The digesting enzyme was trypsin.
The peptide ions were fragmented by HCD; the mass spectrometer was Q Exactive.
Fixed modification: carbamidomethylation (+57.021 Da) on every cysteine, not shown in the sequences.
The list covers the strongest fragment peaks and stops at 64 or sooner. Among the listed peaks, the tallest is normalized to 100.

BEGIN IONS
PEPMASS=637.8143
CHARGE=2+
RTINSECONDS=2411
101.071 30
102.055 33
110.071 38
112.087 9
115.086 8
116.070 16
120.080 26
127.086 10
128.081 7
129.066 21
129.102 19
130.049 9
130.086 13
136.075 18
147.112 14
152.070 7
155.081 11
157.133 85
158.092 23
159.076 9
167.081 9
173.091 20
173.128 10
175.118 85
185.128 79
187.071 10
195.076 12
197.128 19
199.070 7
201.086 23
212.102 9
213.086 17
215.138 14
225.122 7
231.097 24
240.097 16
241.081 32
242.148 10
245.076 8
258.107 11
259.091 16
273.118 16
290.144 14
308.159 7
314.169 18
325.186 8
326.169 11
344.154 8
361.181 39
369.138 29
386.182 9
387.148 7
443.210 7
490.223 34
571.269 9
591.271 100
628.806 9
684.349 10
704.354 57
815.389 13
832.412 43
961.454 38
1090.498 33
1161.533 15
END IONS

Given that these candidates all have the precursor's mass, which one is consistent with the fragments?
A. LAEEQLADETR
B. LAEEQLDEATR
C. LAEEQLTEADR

Option C. Matched b and y ions per candidate: 12 for A, 12 for B and 15 for C.

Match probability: 99%
Identified fragments: y1 at 175.118; y2 at 290.144; y3 at 361.181; y4 at 490.223; y5 at 591.271; y6 at 704.354; y7 at 832.412; y8 at 961.454; y9 at 1090.498; y10 at 1161.533; b2 at 185.128; b3 at 314.169; b4 at 443.210; b5 at 571.269; b6 at 684.349; y1-NH3 at 158.092; y2-NH3 at 273.118; y3-NH3 at 344.154; y7-NH3 at 815.389; a2 at 157.133; parent-H2O^2+ at 628.806; internal AD-CO at 159.076; internal AE-CO at 173.091; internal AD at 187.071; internal LT-H2O at 197.128; internal AE at 201.086; internal TE-H2O at 213.086; internal LT at 215.138; internal TE at 231.097; internal EQ-H2O at 240.097; internal EE-H2O at 241.081; internal QL at 242.148; internal EQ at 258.107; internal EE at 259.091; internal EEQ-H2O at 369.138; internal EEQ at 387.148; Q immonium at 101.071; E immonium at 102.055; R-NH3 immonium at 112.087